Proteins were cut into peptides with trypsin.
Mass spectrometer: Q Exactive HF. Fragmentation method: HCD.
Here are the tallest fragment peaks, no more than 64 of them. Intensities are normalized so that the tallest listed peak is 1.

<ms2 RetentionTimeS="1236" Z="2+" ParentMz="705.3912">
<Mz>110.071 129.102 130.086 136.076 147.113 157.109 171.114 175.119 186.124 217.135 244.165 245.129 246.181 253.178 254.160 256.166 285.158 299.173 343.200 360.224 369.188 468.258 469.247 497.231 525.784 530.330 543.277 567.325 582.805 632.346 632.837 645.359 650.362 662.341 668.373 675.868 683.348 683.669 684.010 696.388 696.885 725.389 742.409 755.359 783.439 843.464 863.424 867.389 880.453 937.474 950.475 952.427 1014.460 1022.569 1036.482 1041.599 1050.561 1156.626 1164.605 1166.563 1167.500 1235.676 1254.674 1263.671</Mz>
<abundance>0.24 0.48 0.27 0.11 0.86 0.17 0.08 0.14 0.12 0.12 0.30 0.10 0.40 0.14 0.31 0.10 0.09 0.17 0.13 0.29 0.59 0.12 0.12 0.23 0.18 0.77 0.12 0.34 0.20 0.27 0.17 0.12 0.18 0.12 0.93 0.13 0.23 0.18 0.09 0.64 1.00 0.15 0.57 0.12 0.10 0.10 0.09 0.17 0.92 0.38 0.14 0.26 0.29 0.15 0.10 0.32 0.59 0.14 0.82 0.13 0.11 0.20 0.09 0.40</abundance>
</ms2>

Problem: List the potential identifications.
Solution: RPDVVTPN(deam)GLNVK (99%)

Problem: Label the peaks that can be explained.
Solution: 696.885 (parent-NH3++); 668.373 (b6); 880.453 (b8); 147.113 (y1); 1164.605 (b11); 530.330 (y5); 696.388 (parent-H2O++); 1050.561 (b10); 369.188 (b3); 742.409 (y7); 129.102 (y1-H2O); 246.181 (y2); 1263.671 (b12); 937.474 (b9); 567.325 (b5); 1041.599 (y10); 254.160 (b2); 360.224 (y3); 130.086 (y1-NH3); 632.346 (b12++); 1235.676 (y12-H2O); 582.805 (b11++); 525.784 (b10++); 650.362 (b6-H2O); 725.389 (y7-NH3); 1022.569 (a10); 1156.626 (y11); 343.200 (y3-NH3); 468.258 (b4); 645.359 (y6); 469.247 (b9++); 843.464 (y8); 285.158 (GLN internal); 863.424 (b8-NH3); 171.114 (GL internal)